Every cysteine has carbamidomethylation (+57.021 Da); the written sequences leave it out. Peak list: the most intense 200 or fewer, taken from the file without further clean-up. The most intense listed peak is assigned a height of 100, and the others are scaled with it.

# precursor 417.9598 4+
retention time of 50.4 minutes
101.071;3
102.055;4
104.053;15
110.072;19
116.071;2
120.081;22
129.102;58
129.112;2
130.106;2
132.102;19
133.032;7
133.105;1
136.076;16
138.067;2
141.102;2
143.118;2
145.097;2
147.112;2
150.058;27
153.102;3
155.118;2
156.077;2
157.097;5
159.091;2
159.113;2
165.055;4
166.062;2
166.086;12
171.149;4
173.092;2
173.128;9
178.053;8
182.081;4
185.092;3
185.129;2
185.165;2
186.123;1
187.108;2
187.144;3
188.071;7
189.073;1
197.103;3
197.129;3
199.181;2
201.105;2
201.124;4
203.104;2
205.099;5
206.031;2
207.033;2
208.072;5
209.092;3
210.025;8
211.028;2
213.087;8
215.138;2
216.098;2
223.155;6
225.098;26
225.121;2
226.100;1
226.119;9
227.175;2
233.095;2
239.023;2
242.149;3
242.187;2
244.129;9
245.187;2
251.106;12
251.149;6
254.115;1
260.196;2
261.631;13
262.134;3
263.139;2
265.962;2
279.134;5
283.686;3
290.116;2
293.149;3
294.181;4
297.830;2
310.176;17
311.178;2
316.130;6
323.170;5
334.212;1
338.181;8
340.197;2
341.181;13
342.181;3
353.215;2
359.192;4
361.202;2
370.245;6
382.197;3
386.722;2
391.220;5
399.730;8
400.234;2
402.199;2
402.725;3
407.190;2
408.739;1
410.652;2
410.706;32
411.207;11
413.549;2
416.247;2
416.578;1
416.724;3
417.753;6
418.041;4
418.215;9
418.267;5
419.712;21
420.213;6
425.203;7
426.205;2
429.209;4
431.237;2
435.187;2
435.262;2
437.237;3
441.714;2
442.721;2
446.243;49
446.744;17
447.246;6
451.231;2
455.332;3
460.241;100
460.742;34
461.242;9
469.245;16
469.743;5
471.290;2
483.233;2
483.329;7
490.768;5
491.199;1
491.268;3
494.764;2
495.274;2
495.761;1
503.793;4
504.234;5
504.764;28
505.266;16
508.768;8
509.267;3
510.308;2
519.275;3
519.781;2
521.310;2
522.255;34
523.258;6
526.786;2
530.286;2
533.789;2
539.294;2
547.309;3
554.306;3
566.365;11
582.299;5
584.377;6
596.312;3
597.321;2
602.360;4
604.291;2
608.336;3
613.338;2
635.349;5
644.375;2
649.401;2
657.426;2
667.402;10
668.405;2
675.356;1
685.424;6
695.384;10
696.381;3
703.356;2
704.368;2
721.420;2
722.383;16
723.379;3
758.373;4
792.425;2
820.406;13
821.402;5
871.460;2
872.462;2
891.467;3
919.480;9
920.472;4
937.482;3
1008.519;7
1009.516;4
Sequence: SHLGRPDGVPMPDKY - 99%
Formula: C73H113N21O22S
Calculated mass: 1667.8090 Da
Explained intensity: 34%
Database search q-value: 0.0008
Measured neutral mass: 1667.810 Da
Peptide ends: one end was not made by the enzyme
Residues the ladder does not order: S1-H2, G4-D7
Fragment ions: y1 at 182.081, y2 at 310.176, y3 at 425.203, y4 at 522.255, y4 2+ at 261.631, b2 at 225.098, b3 at 338.181, b7 2+ at 382.197, b8 at 820.406, b8 2+ at 410.706, b9 at 919.480, b9 2+ at 460.241, b10 2+ at 508.768, y2-NH3 at 293.149, y3-H2O at 407.190, b9-H2O 2+ at 451.231, a2 at 197.103, internal PDK at 341.181, imm(M) at 104.053, imm(H) at 110.072, imm(R) at 129.112, imm(Y) at 136.076, b2 isotope at 226.100, y4 2+ isotope at 262.134, y2 isotope at 311.178, internal PDK isotope at 342.181, b8 2+ isotope at 411.207, y3 isotope at 426.205, b9 2+ isotope at 460.742, b9 2+ 2nd isotope at 461.242, b10 2+ isotope at 509.267, y4 isotope at 523.258, b8 isotope at 821.402

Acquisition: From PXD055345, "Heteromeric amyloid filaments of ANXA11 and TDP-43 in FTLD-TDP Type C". Taxon: Homo sapiens. The sample: material: prefrontal cortex, sarkosyl-insoluble filament extract; clinical group: FTLD-TDP type C; extract: sarkosyl-insoluble, chymotrypsin digest; fraction: 3. Digestion enzyme: chymotrypsin. The measurements used Q Exactive Plus as the mass spectrometer and HCD for fragmentation.